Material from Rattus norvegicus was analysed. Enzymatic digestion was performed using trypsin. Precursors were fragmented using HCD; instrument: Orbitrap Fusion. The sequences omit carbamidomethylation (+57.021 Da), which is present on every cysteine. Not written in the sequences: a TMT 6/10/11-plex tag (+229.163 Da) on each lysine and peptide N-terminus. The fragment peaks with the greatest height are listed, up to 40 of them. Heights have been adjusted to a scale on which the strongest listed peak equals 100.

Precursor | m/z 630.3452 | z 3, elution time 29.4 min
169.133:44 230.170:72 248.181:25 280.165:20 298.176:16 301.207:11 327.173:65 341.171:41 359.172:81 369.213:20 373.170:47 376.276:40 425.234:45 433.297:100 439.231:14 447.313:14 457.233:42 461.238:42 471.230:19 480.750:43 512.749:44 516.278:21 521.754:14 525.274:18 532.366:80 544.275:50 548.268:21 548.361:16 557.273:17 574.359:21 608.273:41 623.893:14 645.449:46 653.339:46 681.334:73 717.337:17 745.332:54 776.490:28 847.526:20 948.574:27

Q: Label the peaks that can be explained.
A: {"230.17": "intact tag", "280.17": "internal PVT-H2O", "298.18": "internal PVT", "301.21": "b1", "369.21": "internal PVTA", "373.17": "b4++", "376.28": "y1", "433.30": "y2", "461.24": "b2", "471.23": "b6++", "512.75": "b7-H2O++", "521.75": "b7++", "532.37": "y3", "544.28": "b3-CH4SO", "548.27": "b8-H2O++", "557.27": "b8++", "608.27": "b3", "645.45": "y4", "681.33": "b4-CH4SO", "717.34": "a4", "745.33": "b4", "776.49": "y5", "847.53": "y6", "948.57": "y7"}

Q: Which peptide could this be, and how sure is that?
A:
* ACM(+15.99)HPVTAMLVGK: 99%